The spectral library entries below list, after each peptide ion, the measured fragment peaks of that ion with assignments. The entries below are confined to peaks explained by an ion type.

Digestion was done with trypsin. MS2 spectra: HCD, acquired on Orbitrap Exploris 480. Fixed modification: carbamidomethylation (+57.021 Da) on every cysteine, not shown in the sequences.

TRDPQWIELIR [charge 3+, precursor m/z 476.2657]
159.092 : 9675 [imm W] | 175.119 : 9999 [y1] | 288.203 : 1802 [y2]
373.183 : 3423 [b3] | 401.288 : 2249 [y3] | 530.330 : 9379 [y4]
570.301 : 1820 [b9++] | 598.294 : 6773 [b5] | 643.415 : 5748 [y5]
784.375 : 2254 [b6] | 829.493 : 3039 [y6]
ID confidence: 99%

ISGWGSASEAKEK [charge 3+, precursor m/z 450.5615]
129.102 : 9999 [y1-H2O] | 130.086 : 3783 [y1-NH3] | 147.113 : 4838 [y1]
159.092 : 7897 [imm W] | 173.129 : 3815 [a2] | 201.123 : 2165 [b2]
240.135 : 1114 [b3-H2O] | 258.145 : 1830 [b3] | 276.154 : 1013 [y2]
444.228 : 1895 [b4] | 475.283 : 886 [y4] | 546.766 : 696 [y10++]
618.796 : 704 [y12++] | 619.298 : 723 [y12++ iso1] | 691.365 : 1308 [y6]
762.392 : 902 [y7] | 849.432 : 1219 [y8] | 906.454 : 5255 [y9]
ID confidence: 99%